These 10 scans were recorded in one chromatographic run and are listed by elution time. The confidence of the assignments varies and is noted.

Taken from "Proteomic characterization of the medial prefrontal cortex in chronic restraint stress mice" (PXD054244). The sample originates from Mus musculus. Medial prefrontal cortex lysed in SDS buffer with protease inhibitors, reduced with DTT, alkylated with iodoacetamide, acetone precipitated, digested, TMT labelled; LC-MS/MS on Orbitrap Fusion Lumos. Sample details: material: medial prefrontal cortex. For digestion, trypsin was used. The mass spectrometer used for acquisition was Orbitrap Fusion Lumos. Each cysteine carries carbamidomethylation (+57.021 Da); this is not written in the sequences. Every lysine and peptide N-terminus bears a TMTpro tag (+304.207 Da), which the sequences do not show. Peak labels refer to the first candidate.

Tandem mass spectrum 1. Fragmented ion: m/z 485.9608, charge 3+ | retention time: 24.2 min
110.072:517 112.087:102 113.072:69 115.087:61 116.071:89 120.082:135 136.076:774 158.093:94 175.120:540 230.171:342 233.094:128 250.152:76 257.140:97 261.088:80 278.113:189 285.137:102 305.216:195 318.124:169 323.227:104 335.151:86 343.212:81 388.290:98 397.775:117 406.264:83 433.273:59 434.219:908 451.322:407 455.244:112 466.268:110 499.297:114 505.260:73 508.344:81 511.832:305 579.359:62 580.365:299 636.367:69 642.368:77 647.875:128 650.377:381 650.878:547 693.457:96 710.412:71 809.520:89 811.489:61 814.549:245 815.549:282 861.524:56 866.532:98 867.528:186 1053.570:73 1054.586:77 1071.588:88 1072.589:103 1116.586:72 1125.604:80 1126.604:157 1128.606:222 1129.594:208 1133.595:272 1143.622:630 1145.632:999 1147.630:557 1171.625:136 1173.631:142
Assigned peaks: 112.087 (immonium R-NH3), 158.093 (y(1)-NH3), 175.120 (y(1)), 305.216 (cleaved tag), 318.124 (y(2)-NH3), 335.151 (y(2)), 397.775 (b(2)++), 434.219 (y(3)), 511.832 (b(4)++)
Possible identities: {"GKLDVCR": "99%"}

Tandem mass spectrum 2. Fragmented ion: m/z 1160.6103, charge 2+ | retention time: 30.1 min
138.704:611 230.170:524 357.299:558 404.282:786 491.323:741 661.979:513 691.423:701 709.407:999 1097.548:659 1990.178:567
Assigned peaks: 404.282 (b(1)), 491.323 (b(2)), 691.423 (b(4)), 709.407 (y(3)), 1097.548 (y(7))
Possible identities: {"VSVTTNTTDSVSDEEK": "90%"}

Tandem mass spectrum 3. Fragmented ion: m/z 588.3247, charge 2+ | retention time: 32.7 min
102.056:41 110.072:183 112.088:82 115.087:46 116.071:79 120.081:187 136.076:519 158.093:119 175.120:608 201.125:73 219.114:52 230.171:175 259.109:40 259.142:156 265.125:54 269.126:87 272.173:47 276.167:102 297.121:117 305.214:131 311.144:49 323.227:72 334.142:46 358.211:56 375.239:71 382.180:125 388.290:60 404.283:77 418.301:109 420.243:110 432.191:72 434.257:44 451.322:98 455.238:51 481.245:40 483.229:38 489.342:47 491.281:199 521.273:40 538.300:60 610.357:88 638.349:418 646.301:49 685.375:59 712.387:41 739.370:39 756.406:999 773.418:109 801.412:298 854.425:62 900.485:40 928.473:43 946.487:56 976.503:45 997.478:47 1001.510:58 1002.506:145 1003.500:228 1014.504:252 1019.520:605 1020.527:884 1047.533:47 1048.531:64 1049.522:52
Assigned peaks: 112.088 (immonium R-NH3), 120.081 (immonium F), 136.076 (immonium Y), 158.093 (y(1)-NH3), 175.120 (y(1)), 201.125 (int VT), 219.114 (int AF), 259.142 (y(2)-NH3), 276.167 (y(2)), 305.214 (cleaved tag), 358.211 (y(3)-NH3), 375.239 (y(3)), 382.180 (int AFY), 420.243 (b(1)), 481.245 (int AFYV), 491.281 (b(2)), 521.273 (y(4)-NH3), 538.300 (y(4)), 610.357 (a(3)), 638.349 (b(3)), 685.375 (y(5)), 756.406 (y(6)), 773.418 (a(4)), 801.412 (b(4)), 900.485 (b(5))
Possible identities: {"DAFYVTR": "99%"}

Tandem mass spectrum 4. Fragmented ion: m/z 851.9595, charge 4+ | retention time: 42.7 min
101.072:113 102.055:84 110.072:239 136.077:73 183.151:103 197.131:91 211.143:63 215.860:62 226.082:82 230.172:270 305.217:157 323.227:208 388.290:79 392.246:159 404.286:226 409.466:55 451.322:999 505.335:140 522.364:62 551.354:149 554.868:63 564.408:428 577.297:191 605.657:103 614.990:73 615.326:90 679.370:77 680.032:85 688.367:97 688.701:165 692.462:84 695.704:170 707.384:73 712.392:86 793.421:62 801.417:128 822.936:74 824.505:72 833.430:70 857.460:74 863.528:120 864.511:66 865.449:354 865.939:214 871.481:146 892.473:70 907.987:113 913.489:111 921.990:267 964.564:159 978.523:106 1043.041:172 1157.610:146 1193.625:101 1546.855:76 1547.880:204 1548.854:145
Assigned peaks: 101.072 (immonium Q), 102.055 (immonium E), 110.072 (immonium H), 305.217 (cleaved tag), 404.286 (b(1)), 451.322 (y(1)), 551.354 (b(2)), 564.408 (y(2)), 577.297 (b(12)+++), 614.990 (b(13)+++), 615.326 (b(13)+++ isotope), 692.462 (y(3)), 695.704 (b(15)+++), 801.417 (b(11)++), 863.528 (y(5)), 865.449 (b(12)++), 921.990 (b(13)++), 964.564 (y(6)), 978.523 (b(14)++), 1043.041 (b(15)++), 1193.625 (b(8))
Possible identities: {"VFANEVNDHRDQIIELDQTGNQLK": "99%"}

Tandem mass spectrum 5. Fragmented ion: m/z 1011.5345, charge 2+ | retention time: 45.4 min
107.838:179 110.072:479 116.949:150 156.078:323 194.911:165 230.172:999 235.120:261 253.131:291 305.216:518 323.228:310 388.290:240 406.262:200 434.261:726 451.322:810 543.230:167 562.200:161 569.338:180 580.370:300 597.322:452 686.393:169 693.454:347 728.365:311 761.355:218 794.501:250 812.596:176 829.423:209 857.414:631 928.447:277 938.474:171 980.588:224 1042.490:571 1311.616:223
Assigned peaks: 305.216 (cleaved tag), 406.262 (a(1)), 434.261 (b(1)), 451.322 (y(1)), 569.338 (a(2)), 580.370 (y(2)), 597.322 (b(2)), 693.454 (y(3)), 728.365 (b(3)), 794.501 (y(4)), 857.414 (b(4)), 928.447 (b(5)), 980.588 (y(5)), 1042.490 (b(6)), 1311.616 (b(8)-H2O)
Possible identities: {"EYMEANWTLEK": "99%"}

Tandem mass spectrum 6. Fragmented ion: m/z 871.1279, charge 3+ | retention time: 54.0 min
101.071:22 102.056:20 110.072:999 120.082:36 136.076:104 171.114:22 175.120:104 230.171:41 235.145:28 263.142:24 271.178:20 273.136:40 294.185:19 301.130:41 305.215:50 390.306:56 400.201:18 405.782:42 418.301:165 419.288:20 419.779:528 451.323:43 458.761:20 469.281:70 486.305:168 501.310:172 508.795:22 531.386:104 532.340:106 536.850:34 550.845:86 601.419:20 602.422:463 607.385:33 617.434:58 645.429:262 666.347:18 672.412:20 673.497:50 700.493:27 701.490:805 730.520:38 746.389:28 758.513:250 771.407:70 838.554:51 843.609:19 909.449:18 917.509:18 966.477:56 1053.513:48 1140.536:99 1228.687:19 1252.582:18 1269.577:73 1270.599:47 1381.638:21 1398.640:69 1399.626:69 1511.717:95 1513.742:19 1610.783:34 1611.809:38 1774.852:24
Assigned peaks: 102.056 (immonium E), 110.072 (immonium H), 136.076 (immonium Y), 171.114 (int AV), 175.120 (y(1)), 235.145 (y(4)-NH3++), 263.142 (int YV), 271.178 (y(2)-NH3), 273.136 (int HY-CO), 301.130 (int HY), 305.215 (cleaved tag), 390.306 (a(1)), 400.201 (int VHY), 418.301 (b(1)), 419.779 (b(5)++), 469.281 (y(4)-NH3), 486.305 (y(4)), 501.310 (b(6)++), 531.386 (b(2)), 550.845 (b(7)++), 602.422 (b(3)), 607.385 (b(8)++), 673.497 (a(4)), 701.490 (b(4)), 746.389 (y(6)), 838.554 (b(5)), 909.449 (y(7)), 966.477 (y(8)), 1053.513 (y(9)), 1140.536 (y(10)), 1269.577 (y(11)), 1398.640 (y(12)), 1511.717 (y(13)), 1610.783 (y(14))
Possible identities: {"IIAVHYVLEESSGYMEPTLR": "90%"}

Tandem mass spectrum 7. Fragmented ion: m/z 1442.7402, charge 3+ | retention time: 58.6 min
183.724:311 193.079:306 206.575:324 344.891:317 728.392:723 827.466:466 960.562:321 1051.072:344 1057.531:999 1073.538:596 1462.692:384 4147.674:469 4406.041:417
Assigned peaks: 728.392 (b(3)), 827.466 (b(4)), 1057.531 (b(6)), 1073.538 (y(10)), 1462.692 (b(9))
Possible identities: {"EFFVDDFEELLEVQQPDPNQPKPEGAQMLATR": "60%"}

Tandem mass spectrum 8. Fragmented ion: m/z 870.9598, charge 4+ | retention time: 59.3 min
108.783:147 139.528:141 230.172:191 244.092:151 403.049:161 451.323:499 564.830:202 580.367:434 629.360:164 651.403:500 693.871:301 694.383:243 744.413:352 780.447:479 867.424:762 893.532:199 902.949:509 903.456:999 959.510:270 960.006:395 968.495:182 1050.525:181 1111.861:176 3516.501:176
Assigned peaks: 244.092 (int DQ), 451.323 (y(1)), 564.830 (b(4)++), 580.367 (y(2)), 629.360 (b(5)++), 651.403 (y(3)), 693.871 (b(6)++), 744.413 (b(7)++), 780.447 (y(4)), 867.424 (b(9)++), 893.532 (y(5)), 902.949 (b(10)++), 903.456 (b(10)++ isotope), 959.510 (b(11)++), 960.006 (b(11)++ isotope), 1050.525 (b(13)-NH3++)
Possible identities: {"EKDFEETMDALQADIDQLEAEK": "99%"}

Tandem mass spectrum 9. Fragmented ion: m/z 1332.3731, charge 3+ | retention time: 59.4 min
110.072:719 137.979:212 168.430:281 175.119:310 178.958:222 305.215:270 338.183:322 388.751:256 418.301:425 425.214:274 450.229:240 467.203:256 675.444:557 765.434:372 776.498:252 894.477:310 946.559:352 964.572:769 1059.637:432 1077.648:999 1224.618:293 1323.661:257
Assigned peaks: 110.072 (immonium H), 175.119 (y(1)), 305.215 (cleaved tag), 338.183 (y(2)), 418.301 (b(1)), 425.214 (y(3)), 675.444 (b(4)), 765.434 (y(6)), 776.498 (b(5)), 894.477 (y(7)), 946.559 (b(7)-H2O), 964.572 (b(7)), 1059.637 (b(8)-H2O), 1077.648 (b(8))
Possible identities: {"LSGLTSTLPDTVLSHLFSQEELVNNTELVQSYR": "90%"}

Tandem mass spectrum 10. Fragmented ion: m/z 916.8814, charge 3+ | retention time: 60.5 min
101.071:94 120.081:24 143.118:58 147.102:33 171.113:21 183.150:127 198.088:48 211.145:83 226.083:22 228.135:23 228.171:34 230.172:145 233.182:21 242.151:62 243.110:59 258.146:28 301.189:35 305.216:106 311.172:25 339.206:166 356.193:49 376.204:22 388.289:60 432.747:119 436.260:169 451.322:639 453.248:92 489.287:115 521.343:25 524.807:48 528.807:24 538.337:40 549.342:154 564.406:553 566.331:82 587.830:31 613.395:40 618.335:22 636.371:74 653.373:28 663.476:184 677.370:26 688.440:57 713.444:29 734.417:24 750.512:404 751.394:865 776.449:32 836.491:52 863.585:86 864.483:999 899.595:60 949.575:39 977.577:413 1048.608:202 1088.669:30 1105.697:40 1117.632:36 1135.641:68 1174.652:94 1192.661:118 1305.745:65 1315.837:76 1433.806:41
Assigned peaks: 101.071 (immonium Q), 143.118 (int GI-CO), 171.113 (int GI), 183.150 (int PL-CO), 211.145 (int PL), 228.135 (int NL), 242.151 (int IQ), 243.110 (int QN), 258.146 (int SGI), 305.216 (cleaved tag), 339.206 (int IQP), 356.193 (int LQN), 436.260 (b(1)), 451.322 (y(1)), 453.248 (int PLQN), 521.343 (a(2)), 549.342 (b(2)), 564.406 (y(2)), 566.331 (int PLQNL), 636.371 (b(3)), 663.476 (y(3)), 713.444 (y(10)-H2O++), 750.512 (y(4)), 751.394 (b(4)), 836.491 (a(5)), 863.585 (y(5)), 864.483 (b(5)), 949.575 (a(6)), 977.577 (b(6)), 1048.608 (b(7)), 1088.669 (y(7)-NH3), 1105.697 (y(7)), 1117.632 (b(8)-H2O), 1135.641 (b(8)), 1174.652 (b(9)-H2O), 1192.661 (b(9)), 1305.745 (b(10)), 1315.837 (y(9)), 1433.806 (b(11))
Possible identities: {"MISDLIASGIQPLQNLSVLK": "99%"}